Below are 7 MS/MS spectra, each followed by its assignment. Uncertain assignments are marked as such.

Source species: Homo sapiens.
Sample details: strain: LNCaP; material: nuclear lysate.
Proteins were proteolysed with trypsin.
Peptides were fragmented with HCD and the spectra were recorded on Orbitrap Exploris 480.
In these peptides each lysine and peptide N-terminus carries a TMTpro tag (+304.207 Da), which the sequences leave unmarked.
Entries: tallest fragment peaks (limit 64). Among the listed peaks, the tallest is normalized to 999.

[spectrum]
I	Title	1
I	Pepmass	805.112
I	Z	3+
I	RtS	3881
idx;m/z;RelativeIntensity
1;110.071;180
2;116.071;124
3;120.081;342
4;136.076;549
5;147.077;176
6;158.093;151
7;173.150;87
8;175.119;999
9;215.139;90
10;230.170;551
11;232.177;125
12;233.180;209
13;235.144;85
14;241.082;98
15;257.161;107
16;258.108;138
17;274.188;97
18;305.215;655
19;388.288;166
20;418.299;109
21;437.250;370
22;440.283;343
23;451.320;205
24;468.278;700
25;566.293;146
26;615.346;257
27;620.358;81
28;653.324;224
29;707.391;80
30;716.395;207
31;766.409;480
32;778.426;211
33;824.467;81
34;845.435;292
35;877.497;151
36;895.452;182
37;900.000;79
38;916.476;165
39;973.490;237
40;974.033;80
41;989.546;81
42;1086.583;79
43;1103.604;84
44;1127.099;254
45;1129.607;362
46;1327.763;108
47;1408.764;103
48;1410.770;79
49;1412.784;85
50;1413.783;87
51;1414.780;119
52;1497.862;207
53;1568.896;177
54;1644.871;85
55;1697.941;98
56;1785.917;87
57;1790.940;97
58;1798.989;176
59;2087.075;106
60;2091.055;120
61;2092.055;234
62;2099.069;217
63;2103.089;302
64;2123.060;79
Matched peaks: y1 = 175.12; y2 = 274.19; y3 = 437.25; y4 = 566.29; y5 = 653.32; y6 = 766.41; y7 = 895.45; y8 = 1327.76; y10 = 1497.86; y11 = 1568.90; y12 = 1697.94; y13 = 1798.99; y13^2 = 900.00; b1 = 468.28; b2 = 615.35; b3 = 716.40; b4 = 845.44; b5 = 916.48; b6 = 973.49; b7 = 1086.58; b9^2 = 824.47; y1-17 = 158.09; y2-17 = 257.16; a1 = 440.28; int. EAG = 258.11; F immonium = 120.08; Y immonium = 136.08; cleaved tag = 305.22
Best candidate: YFTEAGLKELSEYVR (very high, 99%)
Theoretical neutral mass: 2412.3186 Da | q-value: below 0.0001 | Protein: eIF5-mimic protein 2 (BZW1, Q7L1Q6)

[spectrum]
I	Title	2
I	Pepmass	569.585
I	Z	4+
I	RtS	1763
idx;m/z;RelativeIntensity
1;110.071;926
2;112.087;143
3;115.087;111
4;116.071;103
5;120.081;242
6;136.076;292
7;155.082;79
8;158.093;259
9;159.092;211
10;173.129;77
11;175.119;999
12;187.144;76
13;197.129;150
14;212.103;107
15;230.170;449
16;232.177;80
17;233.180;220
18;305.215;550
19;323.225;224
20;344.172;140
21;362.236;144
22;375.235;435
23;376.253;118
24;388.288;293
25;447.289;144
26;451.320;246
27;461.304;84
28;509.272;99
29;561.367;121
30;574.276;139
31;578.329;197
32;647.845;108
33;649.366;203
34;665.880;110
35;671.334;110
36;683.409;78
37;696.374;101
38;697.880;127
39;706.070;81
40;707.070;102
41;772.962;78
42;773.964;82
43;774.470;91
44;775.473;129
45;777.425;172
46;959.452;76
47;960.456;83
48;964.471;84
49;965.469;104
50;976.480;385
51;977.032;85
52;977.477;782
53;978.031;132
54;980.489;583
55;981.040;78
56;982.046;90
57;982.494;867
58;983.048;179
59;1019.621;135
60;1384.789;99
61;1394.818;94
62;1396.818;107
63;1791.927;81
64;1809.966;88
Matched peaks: y1 = 175.12; y3 = 375.24; y6 = 1019.62; y1-17 = 158.09; y9-18^2 = 665.88; R-17 immonium = 112.09; cleaved tag = 305.22
Best candidate: KCSESIPKDSLR (high, 90%)
Theoretical neutral mass: 2274.3187 Da | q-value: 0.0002 | Protein: Poly [ADP-ribose] polymerase 1 (PARP1, P09874)

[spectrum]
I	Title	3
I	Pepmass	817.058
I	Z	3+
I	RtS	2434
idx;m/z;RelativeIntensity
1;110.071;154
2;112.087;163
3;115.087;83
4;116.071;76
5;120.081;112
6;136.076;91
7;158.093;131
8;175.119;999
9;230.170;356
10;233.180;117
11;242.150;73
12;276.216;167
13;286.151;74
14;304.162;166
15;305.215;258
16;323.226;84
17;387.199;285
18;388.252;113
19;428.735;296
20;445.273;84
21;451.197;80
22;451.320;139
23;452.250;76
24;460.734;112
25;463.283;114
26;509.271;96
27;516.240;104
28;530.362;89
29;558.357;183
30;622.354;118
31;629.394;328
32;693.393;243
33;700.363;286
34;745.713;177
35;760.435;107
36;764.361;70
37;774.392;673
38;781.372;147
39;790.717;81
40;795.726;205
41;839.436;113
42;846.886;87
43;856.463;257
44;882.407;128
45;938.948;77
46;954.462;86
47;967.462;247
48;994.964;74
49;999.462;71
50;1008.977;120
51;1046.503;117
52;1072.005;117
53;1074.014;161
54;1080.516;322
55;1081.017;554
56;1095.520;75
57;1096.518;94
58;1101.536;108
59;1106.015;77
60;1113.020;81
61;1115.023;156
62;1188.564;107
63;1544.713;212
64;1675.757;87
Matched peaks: y1 = 175.12; y2 = 304.16; y3 = 451.20; y6 = 764.36; y7^2 = 460.73; y20^2 = 999.46; b1 = 452.25; b2 = 509.27; b3 = 622.35; b4 = 693.39; y1-17 = 158.09; y2-18 = 286.15; y3-64 = 387.20; y4-64 = 516.24; y6-64 = 700.36; y7-64 = 856.46; y7-64^2 = 428.74; y20-64^2 = 967.46; b2-64 = 445.27; b3-64 = 558.36; b4-64 = 629.39; b5-64 = 760.44; parent-64^3 = 795.73; int. GLA = 242.15; R-17 immonium = 112.09; F immonium = 120.08; cleaved tag = 305.22
Best candidate: M[+15.9949]GLAMGGGGGASFDRAIEM[+15.9949]ER (high, 90%)
Theoretical neutral mass: 2448.1520 Da | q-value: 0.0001 | Protein: Heterogeneous nuclear ribonucleoprotein M (HNRNPM, P52272)

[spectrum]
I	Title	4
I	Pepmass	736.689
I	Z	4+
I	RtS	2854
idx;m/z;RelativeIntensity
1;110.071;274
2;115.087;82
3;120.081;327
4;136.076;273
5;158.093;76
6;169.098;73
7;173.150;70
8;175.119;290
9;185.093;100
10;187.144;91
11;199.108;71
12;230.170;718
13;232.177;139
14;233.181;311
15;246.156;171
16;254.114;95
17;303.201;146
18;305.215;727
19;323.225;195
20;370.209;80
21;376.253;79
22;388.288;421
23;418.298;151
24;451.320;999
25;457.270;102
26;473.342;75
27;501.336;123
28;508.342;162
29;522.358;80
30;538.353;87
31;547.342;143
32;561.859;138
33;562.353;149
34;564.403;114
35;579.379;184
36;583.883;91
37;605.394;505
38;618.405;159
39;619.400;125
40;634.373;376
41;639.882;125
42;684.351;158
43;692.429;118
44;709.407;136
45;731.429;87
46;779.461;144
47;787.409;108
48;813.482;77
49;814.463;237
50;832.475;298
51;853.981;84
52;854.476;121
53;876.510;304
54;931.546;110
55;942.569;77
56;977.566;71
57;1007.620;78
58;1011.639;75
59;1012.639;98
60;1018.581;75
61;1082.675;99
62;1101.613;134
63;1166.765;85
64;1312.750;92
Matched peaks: y1 = 451.32; y4 = 1166.77; y4^2 = 583.88; y5^2 = 619.40; b2 = 501.34; b4 = 731.43; b6^2 = 639.88; b10^2 = 853.98; a2 = 473.34; cleaved tag = 305.22; b10^2+i = 854.48
Best candidate: PVTEKDLAEDAPWKK (high, 90%)
Theoretical neutral mass: 2942.7223 Da | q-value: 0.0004 | Protein: Filamin-B (FLNB, O75369)

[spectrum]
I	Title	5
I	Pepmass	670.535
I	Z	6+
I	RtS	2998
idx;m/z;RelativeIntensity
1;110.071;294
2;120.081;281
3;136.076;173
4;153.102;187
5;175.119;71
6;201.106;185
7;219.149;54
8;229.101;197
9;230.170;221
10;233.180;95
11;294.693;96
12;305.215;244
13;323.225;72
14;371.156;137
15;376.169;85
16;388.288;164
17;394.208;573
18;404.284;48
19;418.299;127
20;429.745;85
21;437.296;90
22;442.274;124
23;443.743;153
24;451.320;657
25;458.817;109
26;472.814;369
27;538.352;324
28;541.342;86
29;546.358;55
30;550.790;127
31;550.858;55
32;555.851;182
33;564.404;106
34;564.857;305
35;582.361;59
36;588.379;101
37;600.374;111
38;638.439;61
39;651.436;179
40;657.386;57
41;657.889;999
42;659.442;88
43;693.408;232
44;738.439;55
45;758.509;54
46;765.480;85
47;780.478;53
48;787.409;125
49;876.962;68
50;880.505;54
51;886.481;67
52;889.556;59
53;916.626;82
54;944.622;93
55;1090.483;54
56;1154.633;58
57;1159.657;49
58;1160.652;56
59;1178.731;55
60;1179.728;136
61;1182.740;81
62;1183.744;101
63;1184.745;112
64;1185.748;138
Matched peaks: y1 = 451.32; y2 = 564.40; y3 = 651.44; y4 = 765.48; y5 = 880.51; y7^2 = 738.44; b5^2 = 437.30; b6 = 944.62; b6^2 = 472.81; b8^2 = 564.86; b9^2 = 600.37; b10^2 = 657.89; b11^2 = 693.41; b8-18^2 = 555.85; a6 = 916.63; int. PM-28 = 201.11; int. PM = 229.10; int. PSAD = 371.16; int. PMF = 376.17; H immonium = 110.07; F immonium = 120.08; Y immonium = 136.08; cleaved tag = 305.22
Best candidate: RVIISAPSADAPMFVM[+15.9949]GVNHEKYDNSLK (low, 45%); else RVIISAPSADAPM[+15.9949]FVMGVNHEKYDNSLK (low, 40%)
Protein: Glyceraldehyde-3-phosphate dehydrogenase (GAPDH, P04406)

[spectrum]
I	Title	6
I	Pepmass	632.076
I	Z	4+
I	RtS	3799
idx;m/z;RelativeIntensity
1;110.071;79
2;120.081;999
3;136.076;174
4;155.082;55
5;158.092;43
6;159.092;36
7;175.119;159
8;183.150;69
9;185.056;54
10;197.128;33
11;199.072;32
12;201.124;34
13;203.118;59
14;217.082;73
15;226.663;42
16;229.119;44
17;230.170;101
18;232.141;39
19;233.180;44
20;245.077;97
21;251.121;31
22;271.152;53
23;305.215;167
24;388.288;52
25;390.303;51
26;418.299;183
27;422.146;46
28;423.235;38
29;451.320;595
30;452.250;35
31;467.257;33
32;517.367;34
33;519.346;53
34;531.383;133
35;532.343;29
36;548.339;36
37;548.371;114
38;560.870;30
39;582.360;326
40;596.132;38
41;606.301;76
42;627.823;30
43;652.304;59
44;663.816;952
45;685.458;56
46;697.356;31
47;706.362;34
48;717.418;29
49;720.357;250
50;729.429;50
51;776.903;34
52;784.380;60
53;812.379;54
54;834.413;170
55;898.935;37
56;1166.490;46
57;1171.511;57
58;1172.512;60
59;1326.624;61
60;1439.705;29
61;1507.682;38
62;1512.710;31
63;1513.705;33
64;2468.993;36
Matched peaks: y1 = 451.32; y2 = 582.36; y3 = 729.43; b5^2 = 467.26; b7^2 = 606.30; b8 = 1326.62; b8^2 = 663.82; b9 = 1439.71; b9^2 = 720.36; b10^2 = 776.90; b11^2 = 834.41; b12^2 = 898.94; y9-18^2 = 706.36; parent-17^4 = 627.82; int. DL-28 = 201.12; int. DE-28 = 217.08; int. DL = 229.12; int. DE = 245.08; F immonium = 120.08; Y immonium = 136.08; cleaved tag = 305.22
Best candidate: DRTQQYDDLIDEFMK (very high, 99%)
Theoretical neutral mass: 2524.2765 Da | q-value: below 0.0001 | Protein: NAD-dependent malic enzyme, mitochondrial (ME2, P23368)

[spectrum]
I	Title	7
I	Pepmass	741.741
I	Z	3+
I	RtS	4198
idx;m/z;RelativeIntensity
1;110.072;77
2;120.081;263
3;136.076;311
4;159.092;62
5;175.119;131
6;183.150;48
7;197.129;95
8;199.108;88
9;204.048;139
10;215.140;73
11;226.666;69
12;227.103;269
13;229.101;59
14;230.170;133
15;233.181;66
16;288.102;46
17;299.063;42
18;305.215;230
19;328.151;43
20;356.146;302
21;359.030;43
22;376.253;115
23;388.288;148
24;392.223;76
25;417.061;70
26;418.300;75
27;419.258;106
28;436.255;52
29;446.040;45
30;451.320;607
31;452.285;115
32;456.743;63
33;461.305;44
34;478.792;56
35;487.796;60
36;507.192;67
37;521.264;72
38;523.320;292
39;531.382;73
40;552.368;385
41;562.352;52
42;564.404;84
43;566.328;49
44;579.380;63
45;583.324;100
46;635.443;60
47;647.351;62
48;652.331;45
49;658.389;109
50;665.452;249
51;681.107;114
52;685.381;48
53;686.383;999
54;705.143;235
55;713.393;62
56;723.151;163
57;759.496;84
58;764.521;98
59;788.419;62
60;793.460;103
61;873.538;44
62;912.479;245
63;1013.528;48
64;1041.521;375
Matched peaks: y1 = 451.32; y2 = 552.37; y3 = 665.45; y4 = 764.52; b1 = 376.25; b2 = 523.32; b3 = 686.38; b5 = 912.48; b6 = 1041.52; a3 = 658.39; a6 = 1013.53; int. LT-18 = 197.13; int. PE-28 = 199.11; int. LT = 215.14; int. PE = 227.10; int. PEE = 356.15; F immonium = 120.08; Y immonium = 136.08; cleaved tag = 305.22
Best candidate: AFYPEEISSMVLTK (very high, 99%)
Theoretical neutral mass: 2222.2154 Da | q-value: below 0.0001